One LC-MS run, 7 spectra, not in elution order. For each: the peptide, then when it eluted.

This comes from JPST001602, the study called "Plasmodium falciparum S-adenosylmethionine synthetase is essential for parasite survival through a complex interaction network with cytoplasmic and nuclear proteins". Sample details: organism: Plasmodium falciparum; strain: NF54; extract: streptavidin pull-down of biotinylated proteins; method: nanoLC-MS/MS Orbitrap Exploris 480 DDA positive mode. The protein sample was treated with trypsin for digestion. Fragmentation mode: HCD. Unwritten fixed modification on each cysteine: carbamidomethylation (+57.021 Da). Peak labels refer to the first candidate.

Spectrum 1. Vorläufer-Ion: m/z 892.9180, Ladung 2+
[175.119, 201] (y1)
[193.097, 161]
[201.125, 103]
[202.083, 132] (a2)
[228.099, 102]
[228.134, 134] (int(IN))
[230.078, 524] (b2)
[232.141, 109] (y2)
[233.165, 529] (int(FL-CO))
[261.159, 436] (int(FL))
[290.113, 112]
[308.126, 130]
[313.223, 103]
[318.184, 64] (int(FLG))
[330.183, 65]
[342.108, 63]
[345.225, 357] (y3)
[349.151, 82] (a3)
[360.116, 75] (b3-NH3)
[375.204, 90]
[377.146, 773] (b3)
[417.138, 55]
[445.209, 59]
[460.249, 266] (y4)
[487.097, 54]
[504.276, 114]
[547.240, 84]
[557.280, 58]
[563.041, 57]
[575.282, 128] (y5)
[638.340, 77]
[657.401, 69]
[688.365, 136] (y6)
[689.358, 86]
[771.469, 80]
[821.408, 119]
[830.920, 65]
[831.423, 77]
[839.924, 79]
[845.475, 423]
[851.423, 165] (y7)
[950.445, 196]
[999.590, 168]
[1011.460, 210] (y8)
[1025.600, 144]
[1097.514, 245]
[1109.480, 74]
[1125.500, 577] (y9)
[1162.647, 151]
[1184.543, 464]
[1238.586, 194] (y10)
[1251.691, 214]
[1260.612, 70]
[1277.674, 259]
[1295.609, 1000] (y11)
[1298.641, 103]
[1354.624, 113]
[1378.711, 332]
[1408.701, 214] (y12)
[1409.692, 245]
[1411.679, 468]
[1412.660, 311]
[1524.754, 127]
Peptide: NDFLGINCYIDDIGR
ID confidence: 99%
Eluted at 38.9 min

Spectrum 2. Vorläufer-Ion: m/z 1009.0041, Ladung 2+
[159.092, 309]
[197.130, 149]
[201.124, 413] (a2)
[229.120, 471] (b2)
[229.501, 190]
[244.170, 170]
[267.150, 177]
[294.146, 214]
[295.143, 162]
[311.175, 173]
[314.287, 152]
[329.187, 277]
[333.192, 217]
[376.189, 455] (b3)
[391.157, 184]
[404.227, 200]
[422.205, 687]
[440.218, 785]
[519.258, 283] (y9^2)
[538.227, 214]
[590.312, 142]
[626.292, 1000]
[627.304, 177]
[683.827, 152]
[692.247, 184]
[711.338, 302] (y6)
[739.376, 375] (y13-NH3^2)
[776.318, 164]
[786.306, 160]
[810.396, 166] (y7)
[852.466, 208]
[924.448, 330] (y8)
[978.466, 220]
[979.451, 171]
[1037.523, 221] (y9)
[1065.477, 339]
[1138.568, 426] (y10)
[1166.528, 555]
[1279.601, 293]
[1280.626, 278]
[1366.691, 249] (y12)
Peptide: DIFFQDITLNVSSNEFK
ID confidence: 99%
Eluted at 42.3 min

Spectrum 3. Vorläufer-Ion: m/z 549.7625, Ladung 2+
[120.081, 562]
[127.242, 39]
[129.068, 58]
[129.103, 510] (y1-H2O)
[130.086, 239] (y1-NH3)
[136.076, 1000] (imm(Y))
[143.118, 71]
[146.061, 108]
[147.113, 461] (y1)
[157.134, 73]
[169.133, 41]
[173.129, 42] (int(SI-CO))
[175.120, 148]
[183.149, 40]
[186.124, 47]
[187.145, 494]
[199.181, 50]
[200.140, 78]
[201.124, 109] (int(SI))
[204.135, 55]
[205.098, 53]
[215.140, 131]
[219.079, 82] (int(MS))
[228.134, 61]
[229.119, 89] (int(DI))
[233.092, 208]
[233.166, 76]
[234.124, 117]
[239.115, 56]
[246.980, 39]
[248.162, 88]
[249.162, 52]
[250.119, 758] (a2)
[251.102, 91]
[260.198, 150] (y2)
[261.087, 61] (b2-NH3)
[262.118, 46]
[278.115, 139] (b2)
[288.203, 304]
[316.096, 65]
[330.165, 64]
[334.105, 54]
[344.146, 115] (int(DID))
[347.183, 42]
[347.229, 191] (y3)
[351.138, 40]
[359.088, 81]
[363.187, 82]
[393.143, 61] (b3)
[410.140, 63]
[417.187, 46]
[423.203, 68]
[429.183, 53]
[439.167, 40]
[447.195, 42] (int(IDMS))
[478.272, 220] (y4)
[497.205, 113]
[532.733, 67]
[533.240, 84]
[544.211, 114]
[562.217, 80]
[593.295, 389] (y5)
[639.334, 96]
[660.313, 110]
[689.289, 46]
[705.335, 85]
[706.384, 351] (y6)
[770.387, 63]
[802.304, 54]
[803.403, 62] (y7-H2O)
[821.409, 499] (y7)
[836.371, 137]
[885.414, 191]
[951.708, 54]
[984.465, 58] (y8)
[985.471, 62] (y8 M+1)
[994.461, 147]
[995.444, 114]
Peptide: NYDIDMSIK
ID confidence: 99%
Eluted at 26.9 min

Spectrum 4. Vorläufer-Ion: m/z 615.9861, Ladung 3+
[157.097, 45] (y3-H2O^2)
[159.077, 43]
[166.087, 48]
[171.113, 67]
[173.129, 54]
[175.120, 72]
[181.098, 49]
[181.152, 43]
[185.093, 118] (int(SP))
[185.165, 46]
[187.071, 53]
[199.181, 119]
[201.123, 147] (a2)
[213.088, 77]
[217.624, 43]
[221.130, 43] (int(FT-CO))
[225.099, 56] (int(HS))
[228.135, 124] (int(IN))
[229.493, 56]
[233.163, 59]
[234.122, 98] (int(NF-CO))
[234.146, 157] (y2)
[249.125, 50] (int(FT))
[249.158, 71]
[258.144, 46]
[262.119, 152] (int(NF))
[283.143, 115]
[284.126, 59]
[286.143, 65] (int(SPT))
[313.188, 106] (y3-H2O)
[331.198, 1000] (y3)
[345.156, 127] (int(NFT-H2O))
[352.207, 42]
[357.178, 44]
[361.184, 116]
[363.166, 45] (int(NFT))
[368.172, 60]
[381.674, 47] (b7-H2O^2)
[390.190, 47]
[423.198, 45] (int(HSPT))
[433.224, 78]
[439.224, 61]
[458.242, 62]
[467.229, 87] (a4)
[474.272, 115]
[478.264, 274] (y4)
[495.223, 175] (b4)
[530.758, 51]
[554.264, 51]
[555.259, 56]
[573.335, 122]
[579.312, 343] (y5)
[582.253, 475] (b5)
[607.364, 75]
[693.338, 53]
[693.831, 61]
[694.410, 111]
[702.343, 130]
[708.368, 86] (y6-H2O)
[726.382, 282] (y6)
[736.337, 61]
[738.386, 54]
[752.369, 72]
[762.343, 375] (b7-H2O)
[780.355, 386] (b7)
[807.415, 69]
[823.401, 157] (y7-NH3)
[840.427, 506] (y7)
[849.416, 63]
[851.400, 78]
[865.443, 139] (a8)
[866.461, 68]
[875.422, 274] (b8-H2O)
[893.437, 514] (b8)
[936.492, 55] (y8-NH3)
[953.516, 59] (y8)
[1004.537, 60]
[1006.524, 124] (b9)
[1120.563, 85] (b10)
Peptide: DLEHSPTLINFTFPSK
ID confidence: 99%
Eluted at 37.0 min

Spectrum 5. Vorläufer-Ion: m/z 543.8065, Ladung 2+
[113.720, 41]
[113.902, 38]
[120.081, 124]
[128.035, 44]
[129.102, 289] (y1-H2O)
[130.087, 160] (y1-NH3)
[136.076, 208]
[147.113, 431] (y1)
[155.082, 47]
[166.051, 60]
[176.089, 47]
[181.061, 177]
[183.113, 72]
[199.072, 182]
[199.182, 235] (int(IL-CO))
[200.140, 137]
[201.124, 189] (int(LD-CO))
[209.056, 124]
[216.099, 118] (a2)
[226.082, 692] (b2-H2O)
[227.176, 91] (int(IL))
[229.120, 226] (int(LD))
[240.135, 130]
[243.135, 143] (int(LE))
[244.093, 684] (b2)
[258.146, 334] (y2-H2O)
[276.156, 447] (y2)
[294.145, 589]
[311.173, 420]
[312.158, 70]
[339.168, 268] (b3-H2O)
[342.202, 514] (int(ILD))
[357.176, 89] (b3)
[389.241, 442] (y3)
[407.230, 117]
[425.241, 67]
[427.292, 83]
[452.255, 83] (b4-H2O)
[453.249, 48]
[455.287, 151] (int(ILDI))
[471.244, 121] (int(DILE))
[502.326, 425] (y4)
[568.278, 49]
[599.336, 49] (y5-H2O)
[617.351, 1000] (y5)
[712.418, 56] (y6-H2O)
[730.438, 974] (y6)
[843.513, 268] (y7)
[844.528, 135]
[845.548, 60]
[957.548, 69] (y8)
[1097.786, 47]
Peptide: ENILDILEK
ID confidence: 99%
Eluted at 38.0 min

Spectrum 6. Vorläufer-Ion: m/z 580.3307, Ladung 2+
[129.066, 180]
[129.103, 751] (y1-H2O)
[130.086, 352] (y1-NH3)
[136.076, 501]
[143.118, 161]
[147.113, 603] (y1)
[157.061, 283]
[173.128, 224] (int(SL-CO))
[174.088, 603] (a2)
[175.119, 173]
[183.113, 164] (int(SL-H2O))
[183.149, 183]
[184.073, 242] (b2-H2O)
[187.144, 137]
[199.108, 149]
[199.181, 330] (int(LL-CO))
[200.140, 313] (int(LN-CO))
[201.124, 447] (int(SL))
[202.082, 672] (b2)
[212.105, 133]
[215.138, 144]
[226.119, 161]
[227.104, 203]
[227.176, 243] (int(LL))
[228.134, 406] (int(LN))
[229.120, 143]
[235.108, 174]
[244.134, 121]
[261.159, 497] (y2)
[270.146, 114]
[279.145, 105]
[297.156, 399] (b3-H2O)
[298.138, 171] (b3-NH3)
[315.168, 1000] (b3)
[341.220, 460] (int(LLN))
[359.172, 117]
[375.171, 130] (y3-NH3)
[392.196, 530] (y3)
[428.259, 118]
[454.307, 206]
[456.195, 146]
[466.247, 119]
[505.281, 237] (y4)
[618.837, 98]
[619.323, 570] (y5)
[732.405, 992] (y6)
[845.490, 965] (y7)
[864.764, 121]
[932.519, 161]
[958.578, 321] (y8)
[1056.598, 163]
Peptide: NSLLLNIMNK
ID confidence: 99%
Eluted at 34.9 min

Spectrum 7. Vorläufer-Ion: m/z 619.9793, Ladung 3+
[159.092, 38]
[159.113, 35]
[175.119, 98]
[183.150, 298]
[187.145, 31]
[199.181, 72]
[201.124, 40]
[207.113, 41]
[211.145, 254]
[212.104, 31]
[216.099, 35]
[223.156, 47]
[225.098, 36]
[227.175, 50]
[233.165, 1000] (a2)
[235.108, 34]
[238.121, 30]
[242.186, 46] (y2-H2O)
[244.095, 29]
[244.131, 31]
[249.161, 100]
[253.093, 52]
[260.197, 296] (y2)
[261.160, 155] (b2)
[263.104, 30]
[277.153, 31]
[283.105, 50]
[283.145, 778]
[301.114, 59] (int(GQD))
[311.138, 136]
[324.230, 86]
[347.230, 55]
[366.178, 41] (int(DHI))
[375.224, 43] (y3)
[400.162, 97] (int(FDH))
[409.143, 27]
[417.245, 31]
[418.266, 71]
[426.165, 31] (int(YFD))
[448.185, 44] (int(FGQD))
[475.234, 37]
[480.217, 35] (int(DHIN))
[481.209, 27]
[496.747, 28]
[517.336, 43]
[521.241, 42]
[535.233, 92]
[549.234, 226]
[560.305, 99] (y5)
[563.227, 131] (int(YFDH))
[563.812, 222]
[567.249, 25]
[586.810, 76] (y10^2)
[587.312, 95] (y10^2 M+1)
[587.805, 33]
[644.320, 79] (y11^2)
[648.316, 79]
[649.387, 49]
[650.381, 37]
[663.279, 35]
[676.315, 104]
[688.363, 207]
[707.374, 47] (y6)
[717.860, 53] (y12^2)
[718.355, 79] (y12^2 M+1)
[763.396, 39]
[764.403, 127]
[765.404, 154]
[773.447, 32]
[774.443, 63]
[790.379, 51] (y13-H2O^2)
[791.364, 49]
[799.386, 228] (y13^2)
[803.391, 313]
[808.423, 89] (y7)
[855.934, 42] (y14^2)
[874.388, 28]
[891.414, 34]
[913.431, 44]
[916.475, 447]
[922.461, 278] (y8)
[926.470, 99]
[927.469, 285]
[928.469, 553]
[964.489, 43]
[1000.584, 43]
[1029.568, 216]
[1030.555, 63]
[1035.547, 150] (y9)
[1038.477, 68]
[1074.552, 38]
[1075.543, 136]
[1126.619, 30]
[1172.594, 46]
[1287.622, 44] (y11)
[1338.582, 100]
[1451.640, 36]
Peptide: FIYFDHINTFGQDIK
ID confidence: 99%
Likely co-fragmented peptide: YFYDMVASLK, charge 2, m/z 618.80; its peaks: 311.138 b2 | 347.230 y3 | 418.266 y4 | 517.336 y5 | 926.470 y8
Eluted at 34.5 min